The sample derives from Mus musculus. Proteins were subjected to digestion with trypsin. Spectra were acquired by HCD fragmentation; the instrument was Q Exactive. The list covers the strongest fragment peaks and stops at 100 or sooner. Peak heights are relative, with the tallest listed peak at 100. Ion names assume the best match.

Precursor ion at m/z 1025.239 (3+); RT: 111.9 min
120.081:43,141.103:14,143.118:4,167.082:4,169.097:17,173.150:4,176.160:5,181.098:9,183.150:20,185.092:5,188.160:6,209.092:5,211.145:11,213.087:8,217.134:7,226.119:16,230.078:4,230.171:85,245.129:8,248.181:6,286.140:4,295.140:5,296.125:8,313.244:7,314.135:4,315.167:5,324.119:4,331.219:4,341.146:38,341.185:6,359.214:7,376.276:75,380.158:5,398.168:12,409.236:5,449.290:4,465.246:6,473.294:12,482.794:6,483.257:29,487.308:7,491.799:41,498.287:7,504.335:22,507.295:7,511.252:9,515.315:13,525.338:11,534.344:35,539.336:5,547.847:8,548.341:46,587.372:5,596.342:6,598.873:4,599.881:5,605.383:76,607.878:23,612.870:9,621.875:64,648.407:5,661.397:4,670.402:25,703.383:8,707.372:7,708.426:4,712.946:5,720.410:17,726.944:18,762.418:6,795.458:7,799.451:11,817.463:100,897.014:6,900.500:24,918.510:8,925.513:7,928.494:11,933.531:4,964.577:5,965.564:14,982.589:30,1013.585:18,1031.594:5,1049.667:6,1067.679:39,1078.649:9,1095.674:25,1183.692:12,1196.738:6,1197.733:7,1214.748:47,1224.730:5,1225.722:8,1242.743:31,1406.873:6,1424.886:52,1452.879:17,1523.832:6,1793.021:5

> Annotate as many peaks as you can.
mz,ion
817.463,y(5)
230.171,cleaved tag
605.383,y(3)
376.276,y(1)
621.875,b(9)²⁺
1424.886,a(11)
1214.748,a(9)
548.341,b(8)²⁺
120.081,imm(F)
491.799,b(7)²⁺
1067.679,a(8)
341.146,internal PAGD
1242.743,b(9)
982.589,b(7)
1095.674,b(8)
670.402,b(10)²⁺
900.500,y(6)-H3PO4
504.335,y(2)
183.150,internal PI-CO
726.944,b(11)²⁺
1013.585,y(7)-H3PO4
720.410,y(4)
169.097,internal PA
1452.879,b(11)
226.119,internal PAG
141.103,internal PA-CO
965.564,b(7)-NH3
515.315,b(2)
398.168,internal PAGDG
1183.692,y(9)-H3PO4
211.145,internal PI
799.451,y(5)-H2O
511.252,internal PAGDGL
612.870,b(9)-H2O²⁺
1078.649,b(8)-NH3
213.087,internal PD
703.383,y(4)-NH3
245.129,internal FP
296.125,internal PDT-H2O
1225.722,b(9)-NH3
498.287,b(2)-NH3
507.295,y(7)-H3PO4²⁺
487.308,y(2)-NH3
217.134,internal FP-CO
359.214,b(1)
795.458,b(5)-NH3
1523.832,y(13)-H3PO4
482.794,b(7)-H2O²⁺
762.418,y(13)-H3PO4²⁺
897.014,b(15)²⁺
409.236,y(5)²⁺
539.336,b(8)-H2O²⁺
1224.730,b(9)-H2O
1793.021,b(15)
587.372,y(3)-H2O
964.577,b(7)-H2O
185.092,internal PD-CO
314.135,internal PDT
331.219,a(1)
230.078,internal GDG
286.140,internal DGL
661.397,b(10)-H2O²⁺
708.426,b(4)-NH3

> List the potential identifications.
(tmt)-ERPISLGIFPLPAGDGLLT(ph)PDTQK(tmt)
Est. probability: 90%